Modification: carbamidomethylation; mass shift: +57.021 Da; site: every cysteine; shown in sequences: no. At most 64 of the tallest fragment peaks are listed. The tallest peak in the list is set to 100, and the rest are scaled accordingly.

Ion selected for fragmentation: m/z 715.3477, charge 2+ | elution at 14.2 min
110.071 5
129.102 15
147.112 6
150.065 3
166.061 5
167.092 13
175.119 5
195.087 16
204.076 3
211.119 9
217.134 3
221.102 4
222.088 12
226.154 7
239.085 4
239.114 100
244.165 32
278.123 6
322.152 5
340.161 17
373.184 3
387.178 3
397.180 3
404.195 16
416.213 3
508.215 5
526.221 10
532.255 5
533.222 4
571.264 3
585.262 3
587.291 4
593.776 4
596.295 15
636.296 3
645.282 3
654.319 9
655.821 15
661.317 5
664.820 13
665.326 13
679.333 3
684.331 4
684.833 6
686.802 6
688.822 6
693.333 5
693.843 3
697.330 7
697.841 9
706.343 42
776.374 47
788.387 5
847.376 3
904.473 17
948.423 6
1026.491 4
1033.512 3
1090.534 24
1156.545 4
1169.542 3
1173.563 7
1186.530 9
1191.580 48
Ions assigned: 147.112 y1 | 244.165 y2 | 404.195 y3 | 532.255 y4 | 776.374 y6 | 904.473 y7 | 1033.512 y8 | 1090.534 y9 | 1191.580 y10 | 596.295 y10 2+ | 664.820 y11 2+ | 239.114 b2 | 340.161 b3 | 397.180 b4 | 526.221 b5 | 654.319 b6 | 1026.491 b9 | 1186.530 b10 | 129.102 y1-H2O | 226.154 y2-H2O | 1173.563 y10-H2O | 587.291 y10-H2O 2+ | 655.821 y11-H2O 2+ | 221.102 b2-H2O | 322.152 b3-H2O | 508.215 b5-H2O | 211.119 a2 | 706.343 parent-H2O 2+ | 373.184 int PFQ | 416.213 int TGEK | 110.071 imm. H | 665.326 y11 2+ M+1
Suggested sequence: THTGEKPFQCPK
Chance of being right: 0.99
PTMs: only the fixed ones | Calculated mass: 1428.6820 Da | Precursor error: -0.8 ppm | Stretches of unproven order: P7-F8

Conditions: Conditions of this sample: run type: standard. Tandem mass spectra were obtained by HCD. Source: synthetic peptides.